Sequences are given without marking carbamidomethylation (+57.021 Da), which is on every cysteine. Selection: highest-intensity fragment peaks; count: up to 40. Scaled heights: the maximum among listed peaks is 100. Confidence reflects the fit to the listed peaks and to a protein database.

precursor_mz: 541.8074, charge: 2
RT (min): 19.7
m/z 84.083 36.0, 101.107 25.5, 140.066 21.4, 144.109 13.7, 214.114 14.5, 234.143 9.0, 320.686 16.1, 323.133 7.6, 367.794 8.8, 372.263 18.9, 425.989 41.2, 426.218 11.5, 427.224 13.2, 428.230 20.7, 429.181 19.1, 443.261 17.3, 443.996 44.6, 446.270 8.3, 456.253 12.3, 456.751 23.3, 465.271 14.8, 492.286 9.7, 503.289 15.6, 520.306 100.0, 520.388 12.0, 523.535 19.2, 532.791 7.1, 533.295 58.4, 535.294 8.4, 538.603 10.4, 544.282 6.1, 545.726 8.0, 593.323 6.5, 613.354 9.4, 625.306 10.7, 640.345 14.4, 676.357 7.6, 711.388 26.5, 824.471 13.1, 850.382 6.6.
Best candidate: K(carb)SLAHGGLTR (0.80) or (carb)-KSLAHGGLTR (0.10)
The doubt is over which residue is modified.
Annotation under the best match: 446.270 [y4], 503.289 [y5], 640.345 [y6], 711.388 [y7], 824.471 [y8], 456.253 [y9^2+], 443.261 [b4], 676.357 [b7-H2O], 533.295 [precursor-NH3^2+]

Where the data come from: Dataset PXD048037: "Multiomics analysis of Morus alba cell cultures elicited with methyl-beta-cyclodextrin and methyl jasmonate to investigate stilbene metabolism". The sample originates from Morus alba. Conditions of this sample: material: suspension culture cells; extract: total protein, phenol extraction, tryptic digest. Proteolysis was carried out with trypsin. For these measurements the instrument was 6550 iFunnel Q-TOF LC/MS and fragmentation was done by CID.